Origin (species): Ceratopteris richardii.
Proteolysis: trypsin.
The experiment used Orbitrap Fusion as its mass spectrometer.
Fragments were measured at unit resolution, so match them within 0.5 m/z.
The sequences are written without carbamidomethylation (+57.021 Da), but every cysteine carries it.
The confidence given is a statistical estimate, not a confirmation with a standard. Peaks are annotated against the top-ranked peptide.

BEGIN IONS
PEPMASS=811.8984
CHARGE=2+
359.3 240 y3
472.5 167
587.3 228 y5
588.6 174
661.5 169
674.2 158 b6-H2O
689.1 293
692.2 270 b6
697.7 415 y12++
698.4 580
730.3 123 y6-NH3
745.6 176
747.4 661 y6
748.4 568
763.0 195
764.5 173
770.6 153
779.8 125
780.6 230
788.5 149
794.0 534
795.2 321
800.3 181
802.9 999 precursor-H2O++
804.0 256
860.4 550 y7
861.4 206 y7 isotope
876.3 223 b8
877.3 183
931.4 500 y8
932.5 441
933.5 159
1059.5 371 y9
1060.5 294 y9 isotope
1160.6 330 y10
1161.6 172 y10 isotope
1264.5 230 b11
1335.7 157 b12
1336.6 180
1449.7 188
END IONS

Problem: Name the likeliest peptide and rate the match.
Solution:
#1 VESM(ox)TQALCDLALR	99%

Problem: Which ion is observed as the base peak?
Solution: The annotation at m/z 802.9 is precursor-H2O++, which stands for the whole peptide after loss of water.

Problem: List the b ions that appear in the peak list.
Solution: b6, b8, b11 and b12.